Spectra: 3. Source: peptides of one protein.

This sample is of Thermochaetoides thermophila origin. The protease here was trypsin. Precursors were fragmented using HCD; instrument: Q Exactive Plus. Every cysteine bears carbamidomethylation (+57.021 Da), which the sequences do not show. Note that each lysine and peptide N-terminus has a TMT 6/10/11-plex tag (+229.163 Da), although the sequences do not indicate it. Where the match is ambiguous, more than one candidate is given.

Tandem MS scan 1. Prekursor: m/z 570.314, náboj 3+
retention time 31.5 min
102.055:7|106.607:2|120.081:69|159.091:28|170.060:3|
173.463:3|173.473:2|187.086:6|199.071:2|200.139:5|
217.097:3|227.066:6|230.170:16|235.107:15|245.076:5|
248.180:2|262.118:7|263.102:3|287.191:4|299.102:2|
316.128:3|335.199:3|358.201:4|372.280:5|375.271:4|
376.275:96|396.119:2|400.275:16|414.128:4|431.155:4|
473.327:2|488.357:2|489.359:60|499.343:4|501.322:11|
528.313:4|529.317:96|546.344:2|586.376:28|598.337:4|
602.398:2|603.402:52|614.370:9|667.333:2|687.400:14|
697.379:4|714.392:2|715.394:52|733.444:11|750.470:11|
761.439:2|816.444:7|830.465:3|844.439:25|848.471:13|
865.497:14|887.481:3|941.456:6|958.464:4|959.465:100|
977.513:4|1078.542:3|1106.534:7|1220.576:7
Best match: GLEWEDFNLK
How sure: firm, 99%
Fragment matches: imm. E (102.055) | imm. F (120.081) | imm. W (159.091) | internal ED-H2O (227.066) | intact tag (230.170) | internal DF-CO (235.107) | internal ED (245.076) | internal FN (262.118) | internal DF (263.102) | b(1) (287.191) | internal EW (316.128) | a(2) (372.280) | y(1) (376.275) | b(2) (400.275) | internal WED (431.155) | y(2) (489.359) | a(3) (501.322) | b(3) (529.317) | y(3)-NH3 (586.376) | y(3) (603.402) | a(4) (687.400) | b(4)-H2O (697.379) | b(4) (715.394) | y(4)-NH3 (733.444) | y(4) (750.470) | a(5) (816.444) | b(5) (844.439) | y(5)-NH3 (848.471) | y(5) (865.497) | b(6)-H2O (941.456) | b(6) (959.465) | y(6)-NH3 (977.513) | a(7) (1078.542) | b(7) (1106.534) | b(8) (1220.576)

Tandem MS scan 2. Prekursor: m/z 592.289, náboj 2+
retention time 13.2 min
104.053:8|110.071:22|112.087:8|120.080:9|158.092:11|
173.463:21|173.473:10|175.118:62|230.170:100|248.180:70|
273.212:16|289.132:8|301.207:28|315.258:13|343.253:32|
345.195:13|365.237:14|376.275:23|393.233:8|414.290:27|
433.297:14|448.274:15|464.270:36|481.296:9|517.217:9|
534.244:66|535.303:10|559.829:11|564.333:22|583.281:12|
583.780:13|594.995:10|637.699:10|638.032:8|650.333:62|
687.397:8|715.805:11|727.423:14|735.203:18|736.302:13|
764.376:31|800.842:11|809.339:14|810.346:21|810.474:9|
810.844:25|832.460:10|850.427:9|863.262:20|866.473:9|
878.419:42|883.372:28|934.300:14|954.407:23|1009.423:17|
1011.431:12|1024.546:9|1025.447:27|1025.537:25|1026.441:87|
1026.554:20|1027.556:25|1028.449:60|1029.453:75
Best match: AFSDNNMR
How sure: firm, 99%
Fragment matches: imm. M (104.053) | imm. R-NH3 (112.087) | imm. F (120.080) | y(1)-NH3 (158.092) | y(1) (175.118) | intact tag (230.170) | a(1) (273.212) | y(2)-NH3 (289.132) | b(1) (301.207) | b(2) (448.274) | y(4)-NH3 (517.217) | y(4) (534.244) | b(3) (535.303) | precursor-H2O++ (583.281) | precursor-NH3++ (583.780) | b(4) (650.333) | y(6) (736.302) | b(5) (764.376) | a(6) (850.427) | b(6) (878.419) | y(7) (883.372)

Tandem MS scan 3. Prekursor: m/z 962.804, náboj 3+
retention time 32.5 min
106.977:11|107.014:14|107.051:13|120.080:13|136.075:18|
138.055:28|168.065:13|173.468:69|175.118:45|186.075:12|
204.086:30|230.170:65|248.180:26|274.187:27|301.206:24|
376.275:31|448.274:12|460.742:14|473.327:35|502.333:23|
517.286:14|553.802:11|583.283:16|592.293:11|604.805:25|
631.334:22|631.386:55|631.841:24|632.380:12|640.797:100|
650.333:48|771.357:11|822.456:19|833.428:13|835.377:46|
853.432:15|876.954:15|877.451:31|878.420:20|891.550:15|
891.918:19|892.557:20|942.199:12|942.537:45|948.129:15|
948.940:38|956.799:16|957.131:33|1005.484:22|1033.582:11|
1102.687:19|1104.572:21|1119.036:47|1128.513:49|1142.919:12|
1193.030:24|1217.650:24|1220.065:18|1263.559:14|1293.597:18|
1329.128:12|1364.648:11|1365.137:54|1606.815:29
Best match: AFSDNNMRDPYEINLMDELTLR
How sure: firm, 99%
Fragment matches: imm. F (120.080) | imm. Y (136.075) | y(1) (175.118) | intact tag (230.170) | b(1) (301.206) | b(2) (448.274) | y(4) (502.333) | b(8)++ (583.283) | b(9)++ (640.797) | b(4) (650.333) | b(12)++ (835.377) | y(7) (877.451) | b(6) (878.420) | b(13)++ (891.918) | b(14)++ (948.940) | precursor-H2O+++ (956.799) | precursor-NH3+++ (957.131) | b(15)++ (1005.484) | y(9) (1104.572) | y(18)++ (1119.036) | b(17)++ (1128.513) | b(18)++ (1193.030) | y(10) (1217.650) | y(20)++ (1220.065) | b(9)-NH3 (1263.559) | y(21)++ (1293.597) | y(13) (1606.815)

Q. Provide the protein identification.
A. ATP-dependent RNA helicase DHH1 (CTHT_0018310, G0S2S5, Chaetomium thermophilum).

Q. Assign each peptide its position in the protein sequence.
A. GLEWEDFNLK (41-50), AFSDNNMR (231-238), AFSDNNMRDPYEINLMDELTLR (231-252).

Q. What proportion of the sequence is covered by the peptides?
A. 6% of the sequence (32 out of 554 residues).